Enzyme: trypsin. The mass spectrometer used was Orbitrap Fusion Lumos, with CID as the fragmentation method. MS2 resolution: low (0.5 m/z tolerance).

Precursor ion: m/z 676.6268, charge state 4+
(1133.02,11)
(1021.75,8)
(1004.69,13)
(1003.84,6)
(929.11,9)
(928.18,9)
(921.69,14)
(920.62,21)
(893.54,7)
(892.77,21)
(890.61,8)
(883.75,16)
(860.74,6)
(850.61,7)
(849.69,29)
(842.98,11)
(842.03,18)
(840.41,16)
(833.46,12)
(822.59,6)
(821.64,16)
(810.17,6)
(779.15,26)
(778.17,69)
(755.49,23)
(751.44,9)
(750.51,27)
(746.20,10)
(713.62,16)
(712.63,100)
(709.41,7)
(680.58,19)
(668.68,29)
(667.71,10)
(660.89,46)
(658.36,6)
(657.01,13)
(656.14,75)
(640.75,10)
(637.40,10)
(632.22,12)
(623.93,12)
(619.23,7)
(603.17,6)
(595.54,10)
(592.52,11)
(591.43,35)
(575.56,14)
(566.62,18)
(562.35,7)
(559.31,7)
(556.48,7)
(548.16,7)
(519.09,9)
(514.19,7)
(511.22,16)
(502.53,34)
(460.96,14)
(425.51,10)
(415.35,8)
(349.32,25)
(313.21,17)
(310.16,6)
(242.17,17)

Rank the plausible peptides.
LQAKPVIVATQMLESM[+15.9949]IHAPRPTR, 98%

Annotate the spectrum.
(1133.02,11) n/a
(1021.75,8) b10
(1004.69,13) n/a
(1003.84,6) n/a
(929.11,9) n/a
(928.18,9) y16^2
(921.69,14) b9 isotope
(920.62,21) b9
(893.54,7) n/a
(892.77,21) y15^2
(890.61,8) n/a
(883.75,16) n/a
(860.74,6) n/a
(850.61,7) b8 isotope
(849.69,29) b8
(842.98,11) n/a
(842.03,18) y14^2
(840.41,16) n/a
(833.46,12) n/a
(822.59,6) n/a
(821.64,16) y22^3 or a8
(810.17,6) n/a
(779.15,26) n/a
(778.17,69) y13^2
(755.49,23) n/a
(751.44,9) b7 isotope
(750.51,27) b7
(746.20,10) n/a
(713.62,16) n/a
(712.63,100) y12^2
(709.41,7) n/a
(680.58,19) n/a
(668.68,29) n/a
(667.71,10) n/a
(660.89,46) n/a
(658.36,6) n/a
(657.01,13) n/a
(656.14,75) y11^2
(640.75,10) b12^2
(637.40,10) b6
(632.22,12) n/a
(623.93,12) n/a
(619.23,7) n/a
(603.17,6) n/a
(595.54,10) y15^3
(592.52,11) n/a
(591.43,35) y10^2
(575.56,14) b11^2
(566.62,18) n/a
(562.35,7) n/a
(559.31,7) n/a
(556.48,7) n/a
(548.16,7) n/a
(519.09,9) y13^3
(514.19,7) n/a
(511.22,16) n/a
(502.53,34) b10-H2O^2
(460.96,14) b9^2
(425.51,10) b8^2
(415.35,8) n/a
(349.32,25) y6^2
(313.21,17) b3
(310.16,6) n/a
(242.17,17) b2